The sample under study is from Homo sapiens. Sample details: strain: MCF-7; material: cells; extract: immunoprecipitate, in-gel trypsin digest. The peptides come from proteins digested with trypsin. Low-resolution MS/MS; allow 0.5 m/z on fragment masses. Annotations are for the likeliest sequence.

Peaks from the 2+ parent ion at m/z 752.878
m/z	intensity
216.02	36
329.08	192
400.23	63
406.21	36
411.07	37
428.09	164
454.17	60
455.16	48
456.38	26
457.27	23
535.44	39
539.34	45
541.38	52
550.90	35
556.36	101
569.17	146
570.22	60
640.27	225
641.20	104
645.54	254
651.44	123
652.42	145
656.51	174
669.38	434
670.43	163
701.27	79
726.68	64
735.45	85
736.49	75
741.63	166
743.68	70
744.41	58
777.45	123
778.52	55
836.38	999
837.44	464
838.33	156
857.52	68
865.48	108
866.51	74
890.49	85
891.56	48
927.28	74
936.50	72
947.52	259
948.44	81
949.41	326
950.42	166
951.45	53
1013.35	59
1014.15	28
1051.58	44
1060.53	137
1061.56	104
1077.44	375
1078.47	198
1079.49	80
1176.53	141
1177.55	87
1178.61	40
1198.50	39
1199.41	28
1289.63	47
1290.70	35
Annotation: b2 = 216.02, b3 = 329.08, a4 = 400.23, b4-NH3 = 411.07, b4 = 428.09, y3 = 454.17, b5 = 556.36, y4 = 569.17, y4 13C = 570.22, y5 = 640.27, y5 13C = 641.20, y11^2+ = 645.54, b6-H2O = 651.44, b6-NH3 = 652.42, b6 = 669.38, b6 13C = 670.43, y7 = 836.38, y7 13C = 837.44, b8 = 865.48, b8 13C = 866.51, b9 = 936.50, y8 = 949.41, y8 13C = 950.42, b10 = 1051.58, y9-NH3 = 1060.53, y9-NH3 13C = 1061.56, y9 = 1077.44, y9 13C = 1078.47, y10 = 1176.53, y10 13C = 1177.55, y11 = 1289.63, y11 13C = 1290.70
Candidate: SQLVQLPVADC[+57.0215]M[+15.9949]K
Confidence: secure, 99%
Mods: carbamidomethylation on C11 and oxidation on M12
Theoretical neutral mass: 1503.7425 Da
Organism: Homo sapiens